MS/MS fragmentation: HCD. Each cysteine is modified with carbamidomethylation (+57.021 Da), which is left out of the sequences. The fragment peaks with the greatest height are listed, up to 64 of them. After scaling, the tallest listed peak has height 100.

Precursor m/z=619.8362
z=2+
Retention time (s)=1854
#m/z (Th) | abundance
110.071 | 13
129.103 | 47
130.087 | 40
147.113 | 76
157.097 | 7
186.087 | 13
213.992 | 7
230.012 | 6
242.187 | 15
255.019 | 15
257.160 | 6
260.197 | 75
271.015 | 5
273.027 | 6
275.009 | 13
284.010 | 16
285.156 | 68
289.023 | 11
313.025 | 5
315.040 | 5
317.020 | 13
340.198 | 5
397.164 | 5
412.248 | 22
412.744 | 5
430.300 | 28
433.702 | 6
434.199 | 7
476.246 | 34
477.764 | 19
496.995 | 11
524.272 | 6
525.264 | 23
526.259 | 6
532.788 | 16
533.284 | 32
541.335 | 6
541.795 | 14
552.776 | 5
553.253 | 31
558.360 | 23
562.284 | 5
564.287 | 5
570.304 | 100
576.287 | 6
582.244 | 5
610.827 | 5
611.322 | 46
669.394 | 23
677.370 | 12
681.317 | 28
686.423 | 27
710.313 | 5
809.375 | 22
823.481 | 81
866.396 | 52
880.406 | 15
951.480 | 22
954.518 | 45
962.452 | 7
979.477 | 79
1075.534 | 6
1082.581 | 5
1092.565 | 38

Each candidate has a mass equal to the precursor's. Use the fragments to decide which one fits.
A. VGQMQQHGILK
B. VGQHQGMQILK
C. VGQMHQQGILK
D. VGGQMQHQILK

Answer: C
A count of matched b and y ions gives 17 for A, 13 for B, 21 for C and 10 for D.

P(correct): 99%
Fragment matches:
147.113,y1
260.197,y2
430.300,y4
558.360,y5
686.423,y6
823.481,y7
412.248,y7²⁺
954.518,y8
477.764,y8²⁺
1082.581,y9
541.795,y9²⁺
570.304,y10²⁺
157.097,b2
285.156,b3
553.253,b5
681.317,b6
809.375,b7
866.396,b8
433.702,b8²⁺
979.477,b9
1092.565,b10
130.087,y1-NH3
242.187,y2-H2O
541.335,y5-NH3
669.394,y6-NH3
533.284,y9-NH3²⁺
962.452,b9-NH3
1075.534,b10-NH3
129.103,a2
257.160,a3
525.264,a5
951.480,a9
610.827,precursor-H2O²⁺
611.322,precursor-NH3²⁺
186.087,int(GQ)
397.164,int(QMH)
110.071,imm H